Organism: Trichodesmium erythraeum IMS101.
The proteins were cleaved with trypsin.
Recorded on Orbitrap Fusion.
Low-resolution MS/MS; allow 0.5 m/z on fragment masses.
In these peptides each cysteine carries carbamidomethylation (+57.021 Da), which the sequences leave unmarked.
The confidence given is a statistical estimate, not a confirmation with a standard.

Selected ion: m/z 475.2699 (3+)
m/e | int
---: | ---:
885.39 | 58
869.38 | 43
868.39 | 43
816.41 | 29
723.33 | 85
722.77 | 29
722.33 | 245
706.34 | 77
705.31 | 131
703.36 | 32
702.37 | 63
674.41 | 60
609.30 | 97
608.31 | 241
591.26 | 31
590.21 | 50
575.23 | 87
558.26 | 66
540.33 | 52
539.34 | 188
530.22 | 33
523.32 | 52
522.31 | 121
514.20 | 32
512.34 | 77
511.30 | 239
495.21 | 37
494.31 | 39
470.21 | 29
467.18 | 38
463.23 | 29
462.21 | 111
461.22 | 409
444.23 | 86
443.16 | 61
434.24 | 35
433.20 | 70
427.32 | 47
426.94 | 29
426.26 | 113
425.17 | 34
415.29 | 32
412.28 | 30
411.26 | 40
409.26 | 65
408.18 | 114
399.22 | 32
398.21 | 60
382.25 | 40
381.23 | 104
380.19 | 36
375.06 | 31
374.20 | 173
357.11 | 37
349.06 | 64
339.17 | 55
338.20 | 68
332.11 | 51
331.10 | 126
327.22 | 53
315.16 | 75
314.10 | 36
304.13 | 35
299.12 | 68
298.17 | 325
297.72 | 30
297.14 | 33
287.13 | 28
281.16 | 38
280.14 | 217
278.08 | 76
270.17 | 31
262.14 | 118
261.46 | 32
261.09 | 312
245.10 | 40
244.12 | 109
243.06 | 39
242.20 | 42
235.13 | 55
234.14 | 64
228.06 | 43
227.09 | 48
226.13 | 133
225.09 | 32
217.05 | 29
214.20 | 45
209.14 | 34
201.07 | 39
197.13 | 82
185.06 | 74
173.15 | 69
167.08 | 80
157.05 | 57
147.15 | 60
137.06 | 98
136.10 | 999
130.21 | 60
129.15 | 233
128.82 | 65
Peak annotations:
- 147.15: y1
- 261.09: y2
- 374.20: y3
- 461.22: y4
- 608.31: y5
- 722.33: y6
- 885.39: y7
- 242.20: b2
- 426.26: b4
- 539.34: b5
- 702.37: b6
- 816.41: b7
- 129.15: y1-18
- 244.12: y2-17
- 444.23: y4-17
- 705.31: y6-17
- 408.18: b4-18
- 522.31: b5-17
- 511.30: a5
- 136.10: Y immonium
- 375.06: y3 iso1
- 462.21: y4 iso1
- 523.32: b5-17 iso1
- 540.33: b5 iso1
- 609.30: y5 iso1
- 703.36: b6 iso1
- 706.34: y6-17 iso1
Sequence: KIPSLYNFSLNK
Estimated confidence: very high, 99%
Formula: C67H106N16O18 | Calculated mass: 1422.7871 Da | Matched intensity: 51% | Protein: Proton-translocating NADH-quinone oxidoreductase, chain L (Tery_0660, Q118H5) | Residues: 600-611 | Species: Trichodesmium erythraeum | Neutral mass: 1422.788 Da | Order not fixed by the main ion series: K1-I2, P3-S4